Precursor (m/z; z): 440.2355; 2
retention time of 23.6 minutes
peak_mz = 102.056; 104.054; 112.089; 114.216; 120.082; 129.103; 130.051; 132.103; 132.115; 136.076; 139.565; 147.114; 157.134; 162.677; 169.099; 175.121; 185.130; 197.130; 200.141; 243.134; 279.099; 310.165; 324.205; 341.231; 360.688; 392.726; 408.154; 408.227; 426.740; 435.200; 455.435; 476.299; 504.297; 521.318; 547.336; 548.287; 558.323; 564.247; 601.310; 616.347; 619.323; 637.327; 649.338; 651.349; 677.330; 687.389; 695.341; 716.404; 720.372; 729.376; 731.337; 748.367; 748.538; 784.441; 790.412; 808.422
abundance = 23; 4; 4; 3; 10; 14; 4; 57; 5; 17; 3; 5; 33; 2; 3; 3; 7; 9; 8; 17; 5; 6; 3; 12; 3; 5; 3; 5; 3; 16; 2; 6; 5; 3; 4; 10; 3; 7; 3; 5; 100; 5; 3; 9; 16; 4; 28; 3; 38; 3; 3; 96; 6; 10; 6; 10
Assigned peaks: 132.103 [y1 +L] | 695.341 [y5] | 808.422 [y6 +L] | 185.130 [b2 +AL] | 341.231 [b3 +R] | 504.297 [b4 +Y] | 619.323 [b5 +D] | 310.165 [b5²⁺] | 748.367 [b6 +E] | 243.134 [y2-H2O] | 677.330 [y5-H2O] | 790.412 [y6-H2O] | 324.205 [b3-NH3] | 601.310 [b5-H2O] | 731.337 [b6-NH3] | 157.134 [a2] | 476.299 [a4] | 720.372 [a6] | 279.099 [internal YD] | 435.200 [internal RYD] | 548.287 [internal LRYD] | 564.247 [internal RYDE] | 102.056 [immonium E] | 112.089 [immonium R-NH3] | 136.076 [immonium Y]
Call: ALRYDEL 0.99
PTMs: none | Elemental formula: C39H62N10O13 | Error: +7.6 ppm | Share of listed intensity explained: 78% | Cleavages seen: 6 of 6 | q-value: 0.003 | Protein: Uncharacterized protein (SAMN02745219_01085, A0A1M6E0V1) | Residues: 389-395 | Precursor neutral mass: 878.456 Da | Residues whose order the peaks leave open: none

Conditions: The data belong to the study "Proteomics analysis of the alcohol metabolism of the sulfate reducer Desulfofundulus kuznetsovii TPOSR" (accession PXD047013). Origin (species): Desulfofundulus sp. TPOSR. The enzyme used for digestion was trypsin. The mass spectrometer used was Orbitrap Exploris 480, with HCD as the fragmentation method.